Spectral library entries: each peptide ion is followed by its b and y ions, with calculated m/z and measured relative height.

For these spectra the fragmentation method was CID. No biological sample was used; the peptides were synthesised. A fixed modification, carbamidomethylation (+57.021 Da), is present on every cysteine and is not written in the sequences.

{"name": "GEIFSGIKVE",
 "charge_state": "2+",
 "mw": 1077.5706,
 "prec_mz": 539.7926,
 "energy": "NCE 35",
 "mass_to_charge": [187.0713,247.1288,273.1683,300.1554,375.2238,390.2185,416.7318,446.7606,447.2238,466.2660,488.3079,511.2819,534.2559,545.3293,591.2773,632.3614,704.3614,779.4298,832.4564,892.5139,931.5247],
 "int": [8,43,1,35,100,4,7,66,66,17,17,5,2,12,9,87,95,83,46,13,67],
 "annotation": ["b2","y2","y5++","b3","y3","y7++","b8++","y8++","b4","b9++","y4","y9++","b5","y5","b6","y6","b7","y7","b8","y8","b9"]}

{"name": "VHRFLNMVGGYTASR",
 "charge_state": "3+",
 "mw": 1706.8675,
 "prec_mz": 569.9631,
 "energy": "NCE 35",
 "mass_to_charge": [167.0977,175.1190,197.1215,237.1346,262.1510,299.1532,327.1977,327.6639,333.1881,356.1747,384.2192,393.2357,405.7089,434.2358,449.7394,471.2291,499.2737,527.7844,528.2505,540.3041,556.2951,584.7926,597.2991,637.8268,653.3882,654.3206,658.3268,688.3506,711.3420,723.8691,736.3774,767.3852,767.4311,804.9068,810.4105,898.4716,941.4509,997.5400,1054.5615,1055.4939,1111.5829,1168.5779,1274.6462],
 "int": [1,1,1,2,1,1,2,2,3,1,6,1,3,11,41,2,71,15,13,2,5,1,7,6,3,15,1,5,100,1,12,6,6,1,13,8,2,2,1,1,1,1,1],
 "annotation": ["y3++","y1","b3++","b2","y2","y5++","b5++","y6++","y3","y7++","b6++","b3","y8++","y4","b7++","y9++","b8++","b9++","y10++","b4","b10++","y11++","y5","b11++","b5","y6","y12++","b12++","y7","b13++","y13++","b14++","b6","y14++","y8","b7","y9","b8","b9","y10","b10","y11","b11"]}

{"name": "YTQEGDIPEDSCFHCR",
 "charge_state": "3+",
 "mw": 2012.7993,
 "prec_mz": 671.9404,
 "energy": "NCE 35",
 "mass_to_charge": [265.1183,310.1421,335.1496,390.1574,393.1768,433.6734,472.2085,491.1869,522.2195,555.7082,579.2409,604.2346,619.2769,660.7766,694.2679,718.2901,746.8008,779.3076,807.3519,811.3221,840.3358,875.3514,904.4047,925.8752,981.3666,1033.4473,1110.4092,1148.4742,1207.4619,1320.5460,1492.5944,1542.6053],
 "int": [9,1,5,1,1,6,4,5,15,6,13,88,11,54,5,19,100,2,6,84,4,66,2,18,1,1,1,1,6,1,1,1],
 "annotation": ["b2","y4++","y2","y5++","b3","y6++","y3","y7++","b4","y8++","b5","y9++","y4","y10++","b6","y11++","y12++","y5","b7","y13++","b14++","y14++","b8","y15++","y7","b9","y8","b10","y9","y10","y12","b13"]}

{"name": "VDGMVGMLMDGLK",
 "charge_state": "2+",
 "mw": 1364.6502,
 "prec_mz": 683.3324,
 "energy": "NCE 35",
 "mass_to_charge": [215.1026,260.1969,272.1241,317.2183,338.6885,403.1646,404.2088,432.2453,432.7195,482.2537,502.2330,547.7740,559.2545,563.2858,576.2847,633.7982,676.3698,690.2949,803.3790,807.4103,864.4318,934.4195,963.5002,1049.4464,1094.5406,1106.4679,1151.5621,1219.5520,1266.5891],
 "int": [1,1,5,5,1,18,2,6,6,2,14,1,2,12,4,2,12,2,5,13,100,4,43,5,3,1,8,5,3],
 "annotation": ["b2","y2","b3","y3","y6++","b4","y7++","y4","y8++","y9++","b5","y10++","b6","y5","y11++","y12++","y6","b7","b8","y7","y8","b9","y9","b10","y10","b11","y11","b12","y12"]}

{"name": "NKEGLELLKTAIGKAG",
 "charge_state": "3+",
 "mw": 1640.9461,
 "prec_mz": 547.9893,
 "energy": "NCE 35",
 "mass_to_charge": [215.1082,223.1421,243.1452,258.6606,271.6503,275.1714,309.1845,332.1928,336.1716,372.1878,373.2320,392.7136,429.2092,429.7740,445.2769,449.2556,486.3160,516.3140,542.2933,550.8373,563.8270,599.3455,607.3793,617.3617,635.8901,655.8876,671.3359,684.3983,700.4114,745.4567,748.4457,764.4589,784.4199,858.5407,897.5040,971.6248,1025.5990,1100.6674,1126.6466,1197.6837,1270.7729,1310.7678,1367.7893],
 "int": [1,1,8,1,1,2,2,9,1,8,5,1,1,3,10,2,7,11,14,1,4,17,3,25,47,12,9,12,100,9,31,3,11,3,18,2,3,1,1,1,1,1,1],
 "annotation": ["b4++","y5++","b2","y6++","b5++","y3","y7++","y4","b6++","b3","y8++","b7++","b4","y9++","y5","b8++","y10++","y6","b5","y11++","b10++","b11++","y12++","y7","y13++","b12++","b6","b13++","y14++","y8","b14++","y15++","b7","y9","b8","y10","b9","y11","b10","b11","y13","b12","b13"]}

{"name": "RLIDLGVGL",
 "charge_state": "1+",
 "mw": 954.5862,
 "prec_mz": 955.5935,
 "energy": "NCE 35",
 "mass_to_charge": [270.1924,288.1918,345.2133,383.2765,458.2973,498.3035,573.3243,611.3875,668.4090,686.4083,767.4774,799.4924,824.4988],
 "int": [1,1,1,6,1,100,1,8,3,1,6,1,10],
 "annotation": ["b2","y3","y4","b3","y5","b4","y6","b5","b6","y7","b7","y8","b8"]}

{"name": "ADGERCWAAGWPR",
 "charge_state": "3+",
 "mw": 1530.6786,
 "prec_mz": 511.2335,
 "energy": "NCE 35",
 "mass_to_charge": [175.1190,187.0713,229.6292,244.0928,258.1399,265.1219,272.1717,293.6584,329.1770,345.1372,373.1354,422.2166,438.1769,458.2510,473.6954,502.2320,515.2725,529.2365,537.7247,580.2825,586.3096,630.7643,644.8038,657.3467,673.3146,679.2908,689.2672,730.8281,843.4260,875.3464,946.3836,1003.4567,1017.4207,1074.4421,1159.5577],
 "int": [3,6,2,4,4,1,18,12,8,2,3,4,31,23,94,11,8,7,22,7,100,12,3,24,53,2,7,6,1,6,9,1,1,1,1],
 "annotation": ["y1","b2","y3++","b3","y4++","b5++","y2","y5++","y6++","b6++","b4","y7++","b7++","y3","b8++","y8++","y4","b5","b10++","y9++","y5","b11++","y10++","y6","y11++","b12++","b6","y12++","y7","b7","b8","y8","b9","b10","y9"]}

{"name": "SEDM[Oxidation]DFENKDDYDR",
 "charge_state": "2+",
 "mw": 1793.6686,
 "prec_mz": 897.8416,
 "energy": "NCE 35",
 "mass_to_charge": [290.1459,332.1089,453.2092,463.2041,479.1442,568.2361,594.1712,601.2596,614.2272,658.7731,683.2631,732.2908,741.2396,753.2723,789.8043,810.7858,811.3581,854.3256,870.2822,925.4010,984.3251,1054.4436,1112.4200,1201.5120,1227.4470,1316.5389,1342.4740,1463.5743,1505.5374,1578.6013,1620.5642],
 "int": [2,5,56,1,4,46,12,13,1,10,41,100,5,1,80,1,24,6,12,51,4,30,3,61,28,13,38,1,4,2,26],
 "annotation": ["y2","b3","y3","y7++","b4","y4","b5","y9++","b10++","y10++","y5","y11++","b6","b12++","y12++","b13++","y6","y13++","b7","y7","b8","y8","b9","y9","b10","y10","b11","y11","b12","y12","b13"]}

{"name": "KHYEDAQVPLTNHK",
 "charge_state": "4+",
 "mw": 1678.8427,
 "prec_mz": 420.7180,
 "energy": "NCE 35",
 "mass_to_charge": [133.4097,133.5842,142.5895,147.1128,186.7605,199.6110,215.1159,225.1029,237.1379,250.1348,266.1612,270.1607,279.6372,284.1717,291.4681,312.8469,324.4909,336.5259,337.1506,355.2032,356.8418,372.6692,374.8683,394.5365,398.2146,404.7374,428.2191,429.2245,436.6985,466.2334,468.7667,472.2369,486.2327,499.2623,504.2853,511.9197,517.9232,534.7591,558.2671,561.7988,591.3011,612.3464,626.3200,641.8250,673.2940,709.3992,744.3311,767.3759,808.4676,872.3897,936.5261,971.4581,1068.5109,1181.5950],
 "int": [1,1,1,2,1,1,1,1,2,5,6,3,8,2,4,1,2,4,20,100,7,15,2,2,8,23,45,4,62,3,14,17,77,57,13,3,5,19,3,25,8,20,2,1,5,65,4,1,1,10,1,2,1,1],
 "annotation": ["y3+++","b2++","y2++","y1","b4+++","y3++","b3++","b5+++","y6+++","y4++","b2","y7+++","b4++","y2","b7+++","y8+++","b8+++","y9+++","b5++","y6++","b9+++","b6++","y10+++","b10+++","y3","y7++","b11+++","b3","b7++","b12+++","y8++","y12+++","b8++","y4","y9++","b13+++","y13+++","b9++","b4","y10++","b10++","y5","y11++","b11++","b5","y6","b6","b13++","y7","b7","y8","b8","b9","b10"]}

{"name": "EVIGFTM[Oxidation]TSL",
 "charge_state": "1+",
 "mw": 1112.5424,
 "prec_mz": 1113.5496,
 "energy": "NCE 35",
 "mass_to_charge": [320.1816,342.2024,399.2238,467.2170,546.2922,568.2647,647.3399,715.3331,772.3546,794.3753,885.4387,895.4230,982.4550,984.5070],
 "int": [1,1,1,7,5,30,13,8,47,22,100,36,58,1],
 "annotation": ["y3","b3","b4","y4","b5","y5","b6","y6","y7","b7","y8","b8","b9","y9"]}

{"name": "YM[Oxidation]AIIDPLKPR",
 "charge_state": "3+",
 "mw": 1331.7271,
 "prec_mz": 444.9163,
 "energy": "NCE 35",
 "mass_to_charge": [175.1190,200.6370,257.1790,272.1717,305.7054,311.1060,363.2189,382.1431,400.2667,419.7609,476.3029,495.2272,511.8215,513.3508,531.2886,579.8150,585.3392,608.3112,610.4035,723.3382,725.4304,820.3909,838.5145,933.4750,951.5986],
 "int": [1,1,1,3,41,9,3,4,5,9,7,3,100,3,1,1,12,1,7,6,2,1,1,1,1],
 "annotation": ["y1","y3++","y4++","y2","y5++","b2","y6++","b3","y3","y7++","y8++","b4","y9++","y4","b9++","b10++","y10++","b5","y5","b6","y6","b7","y7","b8","y8"]}

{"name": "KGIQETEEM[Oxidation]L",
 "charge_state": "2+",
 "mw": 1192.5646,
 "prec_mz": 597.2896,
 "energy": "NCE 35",
 "mass_to_charge": [186.1237,279.1373,299.2078,329.1819,393.7032,408.1799,427.2664,458.2245,531.7422,537.2225,556.3090,638.2701,657.3566,767.3127,786.3992,895.3713,915.4418,1008.4554,1062.4772,1065.4769],
 "int": [1,8,2,1,1,5,6,3,100,2,14,6,8,5,16,2,25,1,8,2],
 "annotation": ["b2","y2","b3","b6++","b7++","y3","b4","b8++","b9++","y4","b5","y5","b6","y6","b7","y7","b8","y8","b9","y9"]}

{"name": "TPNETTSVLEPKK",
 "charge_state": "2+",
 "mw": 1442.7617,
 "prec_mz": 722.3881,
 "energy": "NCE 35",
 "mass_to_charge": [275.2078,313.1506,357.2314,372.2605,442.1932,451.2713,501.3031,543.2409,566.3164,614.3872,623.3379,644.2886,649.3353,671.8643,713.4556,731.3206,800.4876,830.3890,901.5353,943.4731,1002.5830,1072.5157,1131.6256,1169.5685,1245.6685,1297.6635,1342.7213],
 "int": [3,1,1,42,12,1,13,6,2,29,42,3,3,44,100,1,16,4,25,7,41,22,14,1,12,3,1],
 "annotation": ["y2","b3","y6++","y3","b4","y8++","y4","b5","y10++","y5","y11++","b6","b12++","y12++","y6","b7","y7","b8","y8","b9","y9","b10","y10","b11","y11","b12","y12"]}